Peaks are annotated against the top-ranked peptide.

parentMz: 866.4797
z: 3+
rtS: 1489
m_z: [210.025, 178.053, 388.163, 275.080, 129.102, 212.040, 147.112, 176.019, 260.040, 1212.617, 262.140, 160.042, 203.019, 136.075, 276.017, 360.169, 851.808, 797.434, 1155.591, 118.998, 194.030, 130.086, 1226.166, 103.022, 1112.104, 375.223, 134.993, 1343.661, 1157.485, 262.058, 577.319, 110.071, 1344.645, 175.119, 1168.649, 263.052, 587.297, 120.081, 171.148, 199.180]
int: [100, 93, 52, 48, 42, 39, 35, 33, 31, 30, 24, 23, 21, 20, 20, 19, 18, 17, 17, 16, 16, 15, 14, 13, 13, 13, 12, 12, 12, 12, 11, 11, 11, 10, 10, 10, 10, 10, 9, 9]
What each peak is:
147.112 → y(1) +K
262.140 → y(2) +D
375.223 → y(3) +L
1112.104 → b(22)^2
1168.649 → b(23)^2 +L
1226.166 → b(24)^2 +D
129.102 → y(1)-H2O
130.086 → y(1)-NH3
Candidate sequences:
1) TPATQAIRVEAISLRPSSSASVLDK (toss-up)
Precursor neutral mass: 2596.417 Da
Likely interfering peptide: C(+57.02)NIMGPGGFPIHTAMK/2 at m/z 865.91, with b(2) 275.080, b(3) 388.163, y(5) 587.297, y(7) 797.434, y(11) 1155.591, y(12) 1212.617, y(13) 1343.661

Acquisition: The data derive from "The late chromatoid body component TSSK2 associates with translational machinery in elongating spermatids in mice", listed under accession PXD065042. Sample: Mus musculus. Sample details: strain: C57BL/6; material: testis lysate; treatment: anti-TSSK2 immunoprecipitation; extract: co-immunoprecipitation on Protein G beads. Digested with trypsin. Which instrument and fragmentation? Q Exactive HF and HCD.